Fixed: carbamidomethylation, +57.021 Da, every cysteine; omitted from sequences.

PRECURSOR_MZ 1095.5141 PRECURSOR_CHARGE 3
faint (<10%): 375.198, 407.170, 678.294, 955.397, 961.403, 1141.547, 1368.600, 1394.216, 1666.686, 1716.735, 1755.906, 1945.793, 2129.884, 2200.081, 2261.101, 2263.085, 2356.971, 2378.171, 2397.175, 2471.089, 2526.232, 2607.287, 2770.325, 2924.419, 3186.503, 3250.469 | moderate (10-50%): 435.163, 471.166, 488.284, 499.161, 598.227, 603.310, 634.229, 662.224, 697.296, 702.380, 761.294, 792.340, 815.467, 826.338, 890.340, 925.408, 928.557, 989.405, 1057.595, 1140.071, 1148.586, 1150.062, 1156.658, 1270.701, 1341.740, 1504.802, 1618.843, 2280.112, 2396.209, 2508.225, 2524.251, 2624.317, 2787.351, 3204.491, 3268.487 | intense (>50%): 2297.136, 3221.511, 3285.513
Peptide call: (fo)-M(ox)ADHYVEVPGGTNNHNYANVELIVDIAER (moderate, 65%); other (very weak, 35%)
Interpreted peaks:
375.20  y3
435.16  b4-CH4SO
471.17  a4
488.28  y4
499.16  b4
598.23  b5-CH4SO
603.31  y5
634.23  a5
662.22  b5
697.30  b6-CH4SO
702.38  y6
761.29  b6
815.47  y7
826.34  b7-CH4SO
890.34  b7
925.41  b8-CH4SO
928.56  y8
989.41  b8
1057.60  y9
1156.66  y10
1270.70  y11
1341.74  y12
1504.80  y13
1618.84  y14
1666.69  b15
1716.74  b16-CH4SO
1755.91  y15
2378.17  y22-NH3
2524.25  y23

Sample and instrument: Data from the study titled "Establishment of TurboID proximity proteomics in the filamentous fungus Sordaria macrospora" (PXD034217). The biological material was derived from Sordaria macrospora. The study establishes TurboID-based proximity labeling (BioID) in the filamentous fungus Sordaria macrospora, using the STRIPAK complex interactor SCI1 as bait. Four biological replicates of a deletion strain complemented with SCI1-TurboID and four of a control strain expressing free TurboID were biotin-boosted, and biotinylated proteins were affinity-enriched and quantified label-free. Sample details: material: mycelium; medium: Sordaria Westergaard's medium with 50 nM biotin and 40 mg/L arginine; time: 4 days growth; treatment: biotin boost 10 µM, 30 min; extract: biotin affinity purification (Strep-Tactin). enzyme=trypsin. Spectrometer: Q Exactive HF. Note that fragments of known charge are reported as if singly charged.